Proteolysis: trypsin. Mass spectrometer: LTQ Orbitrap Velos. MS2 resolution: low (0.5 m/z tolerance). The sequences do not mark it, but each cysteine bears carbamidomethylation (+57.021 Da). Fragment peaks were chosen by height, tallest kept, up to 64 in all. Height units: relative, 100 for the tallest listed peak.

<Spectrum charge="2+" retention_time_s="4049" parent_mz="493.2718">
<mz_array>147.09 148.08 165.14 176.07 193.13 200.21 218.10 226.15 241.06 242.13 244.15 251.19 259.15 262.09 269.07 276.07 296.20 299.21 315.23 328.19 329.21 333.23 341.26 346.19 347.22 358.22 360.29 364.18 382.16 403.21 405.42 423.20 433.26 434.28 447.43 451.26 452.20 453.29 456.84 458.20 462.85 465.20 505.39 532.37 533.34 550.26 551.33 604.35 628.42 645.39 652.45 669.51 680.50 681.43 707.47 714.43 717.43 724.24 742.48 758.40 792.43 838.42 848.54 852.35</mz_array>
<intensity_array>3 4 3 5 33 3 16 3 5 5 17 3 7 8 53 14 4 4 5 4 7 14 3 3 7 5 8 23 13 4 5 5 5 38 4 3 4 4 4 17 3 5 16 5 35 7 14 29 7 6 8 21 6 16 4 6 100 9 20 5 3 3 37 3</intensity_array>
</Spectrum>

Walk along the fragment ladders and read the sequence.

For the precursor at m/z 493.2718 in charge state 2+, the neutral mass is 984.529 Da.

The y ions, taken from the C-terminus, build up from water plus a proton (19.018):
y1 147.09: +128.07 = K/Q
y2 244.15: +97.06 = P
y3 358.22: +114.07 = N
y4 505.39: +147.17 = F
y5 604.35: +98.96 = V
y6 717.43: +113.08 = L/I
y7 848.54: +131.11 = M
Step from the final y ion to the whole peptide (MH+): 137.00 = H

The b series goes from the N-terminus, and its starting value is a proton (1.007):
b2 269.07: +268.06 = a gap, perhaps H + M
b3 382.16: +113.09 = L/I
b5 628.42: +246.26 = a gap, perhaps D + M, or F + V, or M(+15.99) + V
b6 742.48: +114.06 = N
Step from the last b ion to MH+ less water: 225.05 = a gap, perhaps K/Q + P

This spectrum was matched to HMLVFNPK, which has a computed mass of 984.522 Da. Note that the steps do not separate L from I or K from Q.

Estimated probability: 99%
Peak labels:
- y1, 147.09
- y2-H2O, 226.15
- y2, 244.15
- b2-H2O, 251.19
- b2, 269.07
- y3-NH3, 341.26
- y3, 358.22
- b3-H2O, 364.18
- b3, 382.16
- y4, 505.39
- y5, 604.35
- b5, 628.42
- y6, 717.43
- b6, 742.48
- y7, 848.54